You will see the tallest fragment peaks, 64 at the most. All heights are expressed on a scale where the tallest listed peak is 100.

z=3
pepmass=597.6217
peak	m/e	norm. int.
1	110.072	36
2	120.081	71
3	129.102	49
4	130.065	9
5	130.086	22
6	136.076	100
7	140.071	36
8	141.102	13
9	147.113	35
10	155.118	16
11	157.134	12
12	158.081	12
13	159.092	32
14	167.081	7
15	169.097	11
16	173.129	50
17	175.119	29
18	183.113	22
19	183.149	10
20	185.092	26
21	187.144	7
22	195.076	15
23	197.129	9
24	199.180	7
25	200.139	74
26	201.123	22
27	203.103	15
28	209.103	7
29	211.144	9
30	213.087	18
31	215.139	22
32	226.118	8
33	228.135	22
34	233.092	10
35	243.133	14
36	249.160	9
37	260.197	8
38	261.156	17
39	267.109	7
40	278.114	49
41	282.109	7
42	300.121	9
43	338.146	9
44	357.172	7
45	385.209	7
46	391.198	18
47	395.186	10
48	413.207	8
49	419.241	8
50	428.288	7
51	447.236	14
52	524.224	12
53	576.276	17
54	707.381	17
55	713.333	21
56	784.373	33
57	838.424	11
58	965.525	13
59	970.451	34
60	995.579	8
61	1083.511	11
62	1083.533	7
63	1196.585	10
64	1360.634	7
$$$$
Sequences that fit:
1. ETSLYNLWAHEWNK (99%)
Modifications: none
Calculated mass: 1789.8424 Da
Mass error: +0.5 ppm
Intensity explained: 41%
Cleavages seen: 9 of 13
Order not fixed by the main ion series: E1-L4, Y5-N6
Annotation: 136.076: Imm-Y | 129.102: y1-H2O | 110.072: Imm-H | 147.113: y1 | 970.451: y7 | 784.373: y6 | 159.092: Imm-W | 130.086: y1-NH3 | 713.333: y5 | 213.087: b2-H2O | 391.198: internal LYN | 576.276: y4 | 261.156: y2 | 203.103: a2 | 447.236: y3 | 524.224: internal WAHE | 338.146: internal AHE | 300.121: b3-H2O | 413.207: b4-H2O | 1360.634: y10 | 1083.533: y8 | 357.172: y5(2+)

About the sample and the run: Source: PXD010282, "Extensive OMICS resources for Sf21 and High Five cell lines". Species listed for the study: Spodoptera frugiperda and Trichoplusia ni. Sample conditions: strain: Sf21; material: cells; extract: tryptic peptides, high pH reversed-phase prefractionated; method: MaxQuant Andromeda peak list, HCD FTMS. The digesting enzyme was trypsin. The software merged each recognised isotope cluster into one peak at charge 1.